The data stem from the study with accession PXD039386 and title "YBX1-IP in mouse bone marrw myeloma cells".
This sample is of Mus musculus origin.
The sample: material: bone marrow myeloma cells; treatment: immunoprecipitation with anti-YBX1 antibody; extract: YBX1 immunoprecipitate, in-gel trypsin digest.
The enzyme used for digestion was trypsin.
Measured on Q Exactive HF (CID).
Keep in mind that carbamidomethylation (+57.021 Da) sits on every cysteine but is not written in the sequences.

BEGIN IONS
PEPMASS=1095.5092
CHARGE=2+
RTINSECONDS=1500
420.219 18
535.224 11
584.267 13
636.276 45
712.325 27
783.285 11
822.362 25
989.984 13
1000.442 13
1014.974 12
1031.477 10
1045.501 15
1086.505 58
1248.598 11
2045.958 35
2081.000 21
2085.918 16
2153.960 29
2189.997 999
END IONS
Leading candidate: SGPQVDQGSSGPASLWTDSGEK (90%)
Molecular formula: C91H140N26O37
Calculated mass: 2188.9873 Da
Error: +7.6 ppm
Cleavages seen: 6 of 21
Source protein: Chromosome transmission fidelity protein 18 homolog (Chtf18, Q8BIW9)
Species: Mus musculus
Neutral mass: 2189.004 Da
Residues the ladder does not order: S1-G2, P3-D6, G8-G11, P12-L15, T17-K22
Peak assignments: 636.28 is y6 | 822.36 is y7 | 2045.96 is y20 | 584.27 is b6 | 712.33 is b7 | 1000.44 is b11 | 1014.97 is y20-NH3²⁺ | 2085.92 is y21-NH3 | 1086.51 is parent-H2O²⁺ | 2190.00 is parent